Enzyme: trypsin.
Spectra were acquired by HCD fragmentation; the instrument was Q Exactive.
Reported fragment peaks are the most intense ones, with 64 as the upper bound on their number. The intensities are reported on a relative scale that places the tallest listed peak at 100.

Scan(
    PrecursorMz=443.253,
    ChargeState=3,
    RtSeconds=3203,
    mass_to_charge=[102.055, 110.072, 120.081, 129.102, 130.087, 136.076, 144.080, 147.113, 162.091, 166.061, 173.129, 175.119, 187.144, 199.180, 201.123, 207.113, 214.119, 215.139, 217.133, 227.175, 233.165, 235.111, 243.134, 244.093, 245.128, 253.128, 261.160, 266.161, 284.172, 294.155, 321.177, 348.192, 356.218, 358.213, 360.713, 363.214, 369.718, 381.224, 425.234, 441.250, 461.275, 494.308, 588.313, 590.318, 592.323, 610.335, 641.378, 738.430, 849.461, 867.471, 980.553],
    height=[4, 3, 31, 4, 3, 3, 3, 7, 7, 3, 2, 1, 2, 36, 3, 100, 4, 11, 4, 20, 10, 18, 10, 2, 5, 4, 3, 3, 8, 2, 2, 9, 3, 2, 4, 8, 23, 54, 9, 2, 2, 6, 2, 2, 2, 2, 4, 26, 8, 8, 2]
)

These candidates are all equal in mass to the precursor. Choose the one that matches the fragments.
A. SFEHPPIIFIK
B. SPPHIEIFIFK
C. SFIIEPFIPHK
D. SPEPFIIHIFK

Choice C (SFIIEPFIPHK). How many b and y ions does each candidate match? 2 for A, 1 for B, 13 for C and 1 for D.

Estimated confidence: 99%
Annotated peaks:
m/z 102.055: Imm-E
m/z 110.072: Imm-H
m/z 120.081: Imm-F
m/z 129.102: y1-H2O
m/z 130.087: y1-NH3
m/z 147.113: y1
m/z 199.180: int II-CO
m/z 207.113: a2
m/z 215.139: int IE-CO
m/z 217.133: int PF-CO
m/z 227.175: int II
m/z 233.165: int FI-CO
m/z 235.111: b2
m/z 243.134: int IE
m/z 245.128: int PF
m/z 261.160: int FI
m/z 266.161: y2-H2O
m/z 284.172: y2
m/z 348.192: b3
m/z 356.218: int IIE
m/z 358.213: int PFI
m/z 363.214: y3-H2O
m/z 369.718: y6 2+
m/z 381.224: y3
m/z 425.234: y7-H2O 2+
m/z 461.275: b4
m/z 494.308: y4
m/z 590.318: b5
m/z 592.323: int PFIPH
m/z 641.378: y5
m/z 738.430: y6
m/z 849.461: y7-H2O
m/z 867.471: y7
m/z 980.553: y8